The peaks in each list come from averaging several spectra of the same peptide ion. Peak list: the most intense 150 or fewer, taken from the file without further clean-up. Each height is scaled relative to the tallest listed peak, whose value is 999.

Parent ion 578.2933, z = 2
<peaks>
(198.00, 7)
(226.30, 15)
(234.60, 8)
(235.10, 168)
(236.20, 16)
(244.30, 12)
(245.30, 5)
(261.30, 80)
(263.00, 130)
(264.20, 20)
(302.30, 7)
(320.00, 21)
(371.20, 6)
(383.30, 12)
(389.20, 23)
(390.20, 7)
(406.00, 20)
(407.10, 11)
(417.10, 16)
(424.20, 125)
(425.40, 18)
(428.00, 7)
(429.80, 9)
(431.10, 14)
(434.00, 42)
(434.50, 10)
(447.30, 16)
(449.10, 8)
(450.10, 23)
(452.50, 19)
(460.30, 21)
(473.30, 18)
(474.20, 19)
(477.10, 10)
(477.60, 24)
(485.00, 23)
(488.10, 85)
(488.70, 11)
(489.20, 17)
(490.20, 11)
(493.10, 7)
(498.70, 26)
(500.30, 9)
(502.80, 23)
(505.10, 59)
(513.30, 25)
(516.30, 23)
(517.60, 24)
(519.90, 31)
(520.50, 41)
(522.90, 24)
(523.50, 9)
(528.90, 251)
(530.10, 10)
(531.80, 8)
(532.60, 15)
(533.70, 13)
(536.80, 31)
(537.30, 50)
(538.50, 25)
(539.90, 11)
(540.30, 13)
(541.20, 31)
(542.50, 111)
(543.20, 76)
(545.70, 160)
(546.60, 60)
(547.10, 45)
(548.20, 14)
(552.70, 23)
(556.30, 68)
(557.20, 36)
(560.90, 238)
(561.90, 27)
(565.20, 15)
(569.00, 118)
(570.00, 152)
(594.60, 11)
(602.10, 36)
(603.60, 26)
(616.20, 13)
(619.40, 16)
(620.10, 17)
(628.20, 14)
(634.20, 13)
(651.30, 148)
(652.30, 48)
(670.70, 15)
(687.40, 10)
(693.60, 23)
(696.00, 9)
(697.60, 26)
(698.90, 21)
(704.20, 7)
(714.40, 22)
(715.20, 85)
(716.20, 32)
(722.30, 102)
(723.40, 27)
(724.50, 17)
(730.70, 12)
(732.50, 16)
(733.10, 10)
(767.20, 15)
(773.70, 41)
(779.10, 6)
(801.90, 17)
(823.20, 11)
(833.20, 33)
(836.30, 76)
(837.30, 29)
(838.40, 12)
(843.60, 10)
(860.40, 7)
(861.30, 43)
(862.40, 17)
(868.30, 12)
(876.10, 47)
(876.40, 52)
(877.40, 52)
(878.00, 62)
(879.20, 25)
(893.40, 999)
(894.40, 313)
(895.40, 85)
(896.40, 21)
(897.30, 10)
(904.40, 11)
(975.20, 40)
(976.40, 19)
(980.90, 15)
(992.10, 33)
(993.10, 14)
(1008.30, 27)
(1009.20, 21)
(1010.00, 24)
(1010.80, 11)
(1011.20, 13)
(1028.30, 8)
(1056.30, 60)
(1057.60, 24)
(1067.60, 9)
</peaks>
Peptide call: VYGNANLYNK (prob. 99%)
Modifications: none
Theoretical neutral mass: 1154.5720 Da
Matched intensity: 50%
Bonds covered: 7 of 9
Organism: Escherichia coli
Ion assignments: a2+ at 235.10 | b2+ at 263.00 | b3+ at 320.00 | y3+ at 424.20 | y3+ isotope at 425.40 | b4+ at 434.00 | b5-NH3+ at 488.10 | b5+ at 505.10 | y9++ at 528.90 | y4+ at 537.30 | prec-H2O++ at 569.00 | b6-NH3+ at 602.10 | y5+ at 651.30 | y5+ isotope at 652.30 | b7-H2O+ at 714.40 | b7-NH3+ at 715.20 | b7-NH3+ isotope at 716.20 | y6+ at 722.30 | y6+ isotope at 723.40 | y7+ at 836.30 | y7+ isotope at 837.30 | y8-NH3+ at 876.40 | y8+ at 893.40 | y8+ isotope at 894.40

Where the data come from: Source species: Escherichia coli. These are CID spectra. Fragment tolerance: 0.5 m/z.